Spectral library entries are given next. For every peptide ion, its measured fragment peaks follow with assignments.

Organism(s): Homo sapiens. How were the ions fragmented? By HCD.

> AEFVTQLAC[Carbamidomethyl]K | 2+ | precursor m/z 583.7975
101.072	10	immonium Q
102.056	21	immonium E
110.072	15	?
120.081	92	immonium F
129.066	5	?
129.103	25	y1-18
130.087	9	y1-17
133.043	5	immonium C(cam)
136.076	15	?
142.123	8	?
143.118	5	?
147.113	16	y1
152.107	4	?
155.082	18	?
157.098	10	?
169.134	5	?
171.113	4	?
173.092	64	a2
175.119	17	?
183.150	7	?
185.092	10	?
187.144	64	?
197.129	4	?
201.087	81	b2
201.123	5	VT internal
211.144	4	?
215.139	23	?
219.150	38	FV-28 internal
226.119	4	?
230.114	11	TQ internal
233.165	4	?
237.124	5	?
240.098	4	?
242.150	5	QL internal
247.145	11	FV internal
249.124	4	EF-28 internal
277.119	4	EF internal
289.133	4	y2-18
303.135	5	?
307.144	35	y2
308.172	4	?
343.198	8	TQL internal
348.156	35	b3
378.181	31	y3
414.235	6	TQLA internal
418.220	7	?
474.754	6	y8-18^2
476.220	26	?
491.266	28	y4
547.261	5	?
602.298	10	y5-17
619.324	16	y5
638.327	5	?
639.336	6	?
645.340	28	?
710.326	4	?
720.372	100	y6
767.348	23	?
819.440	43	y7
848.467	4	?
849.467	11	?
854.380	38	?
951.432	30	?
966.509	44	y8
Posterior probability: 99%

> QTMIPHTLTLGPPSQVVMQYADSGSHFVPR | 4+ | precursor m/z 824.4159
127.087	7	?
136.076	17	immonium Y
226.180	6	?
235.118	8	PH internal
260.107	7	MQ internal
272.172	36	y2
346.930	12	?
348.925	10	?
364.940	10	?
366.936	9	?
371.239	10	y3
396.195	7	b7-18^2
410.204	7	PPSQ internal
432.929	11	?
443.733	8	y8^2
448.943	28	?
450.940	47	?
452.935	11	?
456.230	11	b4-18
494.261	15	?
503.266	11	b9-18^2
508.965	59	?
510.961	100	?
512.956	33	?
518.306	14	y4
588.313	10	b11-18^2
618.296	9	y11^2
655.363	8	y5
673.817	9	y12-17^2
696.004	7	?
701.342	43	y19^3
720.397	9	?
747.843	11	y13^2
748.346	13	y13^2 13C
797.376	13	y14^2
799.420	11	y7
842.950	8	b16-17^2
846.915	10	y15^2
886.453	17	y8
941.812	7	?
955.468	7	?
988.499	9	?
1001.480	17	y9
1002.987	17	y18^2
1003.487	23	y18^2 13C
1006.511	7	b9-17
1051.510	24	y19^2
1072.516	26	y10
1074.536	6	?
1080.026	10	y20^2
1080.523	14	y20^2 13C
1101.579	8	?
1136.588	9	?
1158.599	7	?
1175.627	7	b11-18
1176.615	33	b11-17
1182.526	8	?
1191.648	12	?
1193.644	14	b11
1235.576	13	y11
1236.571	14	y11 13C
1363.645	9	y12
1494.675	11	y13
1594.745	10	?
Posterior probability: 99%

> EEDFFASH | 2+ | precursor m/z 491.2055
110.072	23	immonium H
120.082	100	immonium F
127.088	2	?
129.067	8	?
129.104	6	?
130.051	1	?
130.066	1	?
130.088	1	?
136.077	1	?
147.114	3	?
156.078	90	y1
159.078	2	AS internal
167.083	10	?
168.066	2	?
179.094	1	?
181.061	1	?
195.078	24	?
197.105	2	?
207.089	1	?
213.088	22	?
217.080	1	?
219.115	2	FA internal
223.073	1	?
225.100	31	y2-18
227.069	1	?
231.099	25	a2
235.110	31	DF-28 internal
241.083	37	b2-18
243.111	67	y2
253.096	1	?
259.095	2	b2
260.141	2	?
260.197	1	?
262.144	2	?
263.105	9	DF internal
267.151	7	FF-28 internal
279.110	2	?
295.147	3	FF internal
296.136	10	y3-18
310.107	2	?
314.148	68	y3
324.132	1	?
338.101	6	?
356.112	31	b3-18
410.174	5	DFF internal
411.837	1	?
427.186	1	?
438.207	1	?
439.162	1	?
443.208	7	y4-18
457.176	6	?
461.218	65	y4
466.827	2	?
475.184	10	?
503.182	2	b4-18
523.210	1	?
604.239	2	?
605.732	2	?
608.288	23	y5
626.832	2	?
705.310	2	y6-18
723.316	23	y6
Posterior probability: 99%